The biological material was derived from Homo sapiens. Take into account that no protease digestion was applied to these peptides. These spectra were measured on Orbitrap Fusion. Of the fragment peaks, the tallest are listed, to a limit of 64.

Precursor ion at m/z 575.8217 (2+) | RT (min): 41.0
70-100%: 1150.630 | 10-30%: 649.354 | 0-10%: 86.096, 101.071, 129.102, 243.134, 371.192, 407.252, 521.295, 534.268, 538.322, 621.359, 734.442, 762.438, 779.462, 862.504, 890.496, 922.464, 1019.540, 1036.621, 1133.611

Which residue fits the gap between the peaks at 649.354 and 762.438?
The difference is 113.084, which corresponds to leucine or isoleucine (L/I), residue mass 113.084.

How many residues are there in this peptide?
It contains 9 residues.

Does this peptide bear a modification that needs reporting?
Modifications to report: none.

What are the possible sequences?
RLHNQLQEL
Assignment confidence: confident, 99%

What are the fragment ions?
[(1150.630, "precursor"), (649.354, "b5"), (762.438, "b6"), (890.496, "b7"), (1019.540, "b8"), (521.295, "b4"), (734.442, "a6"), (621.359, "a5"), (407.252, "b3"), (243.134, "y2-18"), (86.096, "immonium L/I"), (101.071, "immonium Q"), (862.504, "a7"), (371.192, "y3-18")]

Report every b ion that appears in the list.
b3, b4, b5, b6, b7 and b8.

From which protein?
Kinesin-like protein KIFC1 (KIFC1, Q9BW19), residues 299 to 307.

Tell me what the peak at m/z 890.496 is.
The ion b7 gives the peak at m/z 890.496; it corresponds to the first 7 residues (RLHNQLQ), charge 1+.